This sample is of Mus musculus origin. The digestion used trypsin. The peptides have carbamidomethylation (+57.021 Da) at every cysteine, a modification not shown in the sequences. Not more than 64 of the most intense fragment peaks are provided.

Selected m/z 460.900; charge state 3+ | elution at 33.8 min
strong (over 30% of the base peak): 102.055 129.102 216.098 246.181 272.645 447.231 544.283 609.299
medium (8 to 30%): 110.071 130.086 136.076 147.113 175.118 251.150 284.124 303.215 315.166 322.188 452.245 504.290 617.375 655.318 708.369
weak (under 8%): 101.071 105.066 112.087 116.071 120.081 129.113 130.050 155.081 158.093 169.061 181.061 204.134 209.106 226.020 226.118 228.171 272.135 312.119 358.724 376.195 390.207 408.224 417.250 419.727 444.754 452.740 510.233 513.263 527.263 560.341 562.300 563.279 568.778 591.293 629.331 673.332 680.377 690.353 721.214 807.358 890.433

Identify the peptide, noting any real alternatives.
LHATEGVEPGSQR
Match confidence: 99%
Other candidates: nothing close

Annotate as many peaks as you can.
| m/z | ion |
|---|---|
| 175.118 | y1 |
| 390.207 | y3 |
| 447.231 | y4 |
| 544.283 | y5 |
| 272.645 | y5++ |
| 673.332 | y6 |
| 251.150 | b2 |
| 322.188 | b3 |
| 609.299 | b6 |
| 708.369 | b7 |
| 158.093 | y1-NH3 |
| 527.263 | y5-NH3 |
| 655.318 | y6-H2O |
| 591.293 | b6-H2O |
| 690.353 | b7-H2O |
| 680.377 | a7 |
| 155.081 | internal PG |
| 216.098 | internal SQ |
| 284.124 | internal EPG |
| 101.071 | imm Q |
| 102.055 | imm E |
| 110.071 | imm H |
| 112.087 | imm R-NH3 |
| 129.113 | imm R |